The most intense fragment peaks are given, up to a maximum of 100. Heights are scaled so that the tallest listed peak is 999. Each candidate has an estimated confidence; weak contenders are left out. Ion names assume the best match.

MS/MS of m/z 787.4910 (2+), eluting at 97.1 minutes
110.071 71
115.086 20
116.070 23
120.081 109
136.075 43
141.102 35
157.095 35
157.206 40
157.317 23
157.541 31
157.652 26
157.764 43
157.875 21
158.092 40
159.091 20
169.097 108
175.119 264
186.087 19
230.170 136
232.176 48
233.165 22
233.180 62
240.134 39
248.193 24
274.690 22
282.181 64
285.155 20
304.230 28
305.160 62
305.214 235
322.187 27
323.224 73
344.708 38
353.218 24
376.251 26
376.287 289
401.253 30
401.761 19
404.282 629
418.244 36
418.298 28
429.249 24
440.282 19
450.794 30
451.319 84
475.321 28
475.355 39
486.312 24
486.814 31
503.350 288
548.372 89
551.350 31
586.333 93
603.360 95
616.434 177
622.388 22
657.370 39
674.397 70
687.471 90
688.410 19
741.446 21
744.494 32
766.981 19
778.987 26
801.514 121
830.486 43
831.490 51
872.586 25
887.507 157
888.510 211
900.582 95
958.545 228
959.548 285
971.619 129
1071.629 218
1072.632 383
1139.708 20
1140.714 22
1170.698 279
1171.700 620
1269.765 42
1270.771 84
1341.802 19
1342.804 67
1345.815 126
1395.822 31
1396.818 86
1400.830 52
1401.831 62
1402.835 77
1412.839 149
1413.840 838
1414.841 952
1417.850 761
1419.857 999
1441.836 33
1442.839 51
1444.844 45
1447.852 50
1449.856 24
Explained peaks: 175.119 y1 +R, 322.187 y2 +F, 603.360 y5 +PAL, 674.397 y6 +A, 830.486 y8 +GV, 887.507 y9 +G, 958.545 y10 +A, 1071.629 y11 +L, 1170.698 y12 +V, 404.282 b1 +(+304.21)-V, 503.350 b2 +V, 616.434 b3 +L, 687.471 b4 +A, 744.494 b5 +G, 801.514 b6 +G, 900.582 b7 +V, 971.619 b8 +A, 1139.708 b10 +PA, 158.092 y1-NH3, 305.160 y2-NH3, 418.244 y3-NH3, 586.333 y5-NH3, 657.370 y6-NH3, 376.287 a1, 475.355 a2, 872.586 a7, 186.087 internal AGG, 240.134 internal APA, 282.181 internal PAL, 285.155 internal AGGV, 353.218 internal APAL, 429.249 internal PALF, 120.081 imm. F, 305.214 cleaved tag, 1140.714 b10 13C
Best candidate: (+304.21)-VVLAGGVAPALFR
Certainty: confident
Alternatives: none found
Molecular formula: C68[13C]7H125N17[15N]2O17
Mass error: -0.1 ppm
Source protein: Fermitin family homolog 3 (FERMT3, Q86UX7)
Location: 167-179
Protein's organism: Homo sapiens
Precursor neutral mass: 1572.967 Da
Order not fixed by the main ion series: P9-A10

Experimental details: Sample organism: Homo sapiens. Peptides were generated by digestion with trypsin. Setup: Orbitrap Exploris 480, HCD.